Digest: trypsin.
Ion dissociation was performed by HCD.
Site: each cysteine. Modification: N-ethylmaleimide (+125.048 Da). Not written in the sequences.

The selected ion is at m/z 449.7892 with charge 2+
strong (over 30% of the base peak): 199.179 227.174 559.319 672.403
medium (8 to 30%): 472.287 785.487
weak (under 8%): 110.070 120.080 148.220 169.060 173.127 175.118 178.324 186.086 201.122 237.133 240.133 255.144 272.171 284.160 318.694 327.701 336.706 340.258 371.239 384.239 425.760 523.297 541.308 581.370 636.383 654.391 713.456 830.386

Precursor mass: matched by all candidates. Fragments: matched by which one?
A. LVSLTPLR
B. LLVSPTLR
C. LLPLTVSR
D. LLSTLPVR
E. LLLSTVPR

(E)
Matching the b and y ions to the spectrum gives 2 for A, 5 for B, 5 for C, 6 for D and 10 for E.

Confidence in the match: very strong, 99%
Fragment annotation: 173.127 = internal LS-CO; 175.118 = y_1; 199.179 = a_2; 201.122 = internal LS; 227.174 = b_2; 255.144 = y_2-NH3; 272.171 = y_2; 327.701 = y_6-H2O++; 336.706 = y_6++; 340.258 = b_3; 371.239 = y_3; 384.239 = y_7-H2O++; 472.287 = y_4; 541.308 = y_5-H2O; 559.319 = y_5; 654.391 = y_6-H2O; 672.403 = y_6; 785.487 = y_7